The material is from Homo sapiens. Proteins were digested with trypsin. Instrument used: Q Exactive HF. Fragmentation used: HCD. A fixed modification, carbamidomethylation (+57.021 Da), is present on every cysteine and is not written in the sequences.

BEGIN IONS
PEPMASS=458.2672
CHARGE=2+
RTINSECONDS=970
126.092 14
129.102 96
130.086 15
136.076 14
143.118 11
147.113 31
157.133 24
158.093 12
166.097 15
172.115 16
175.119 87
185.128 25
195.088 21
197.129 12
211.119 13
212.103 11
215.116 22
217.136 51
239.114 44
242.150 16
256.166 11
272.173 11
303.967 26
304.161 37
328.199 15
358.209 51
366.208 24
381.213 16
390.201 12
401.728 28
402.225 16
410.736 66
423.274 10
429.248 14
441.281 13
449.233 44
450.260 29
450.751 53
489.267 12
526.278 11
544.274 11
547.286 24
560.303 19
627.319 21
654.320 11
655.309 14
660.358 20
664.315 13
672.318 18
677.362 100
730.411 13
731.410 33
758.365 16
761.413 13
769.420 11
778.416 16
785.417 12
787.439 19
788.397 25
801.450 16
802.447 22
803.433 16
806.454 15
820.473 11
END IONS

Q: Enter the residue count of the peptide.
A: Residue count: 8.

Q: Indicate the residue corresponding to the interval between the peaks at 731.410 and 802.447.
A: The two peaks differ by 71.037; this matches alanine (A), residue mass 71.037.

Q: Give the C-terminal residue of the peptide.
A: The residue is arginine (R).

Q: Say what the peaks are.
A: y1 = 175.119 | y2 = 304.161 | y4 = 547.286 | y5 = 660.358 | y6 = 731.410 | y6 2+ = 366.208 | y7 = 802.447 | y7 2+ = 401.728 | b2 = 185.128 | b3 = 256.166 | y1-NH3 = 158.093 | y7-NH3 = 785.417 | a2 = 157.133

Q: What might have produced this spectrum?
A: LAALKDER, 99%

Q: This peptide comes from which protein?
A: Abscission/NoCut checkpoint regulator (ZFYVE19, Q96K21), residues 203 to 210.

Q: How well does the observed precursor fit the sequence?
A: Calculated m/z: 458.2665; error: +1.4 ppm.

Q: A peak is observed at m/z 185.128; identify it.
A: The ion b2 gives the peak at m/z 185.128; it corresponds to the first 2 residues (LA), charge 1+.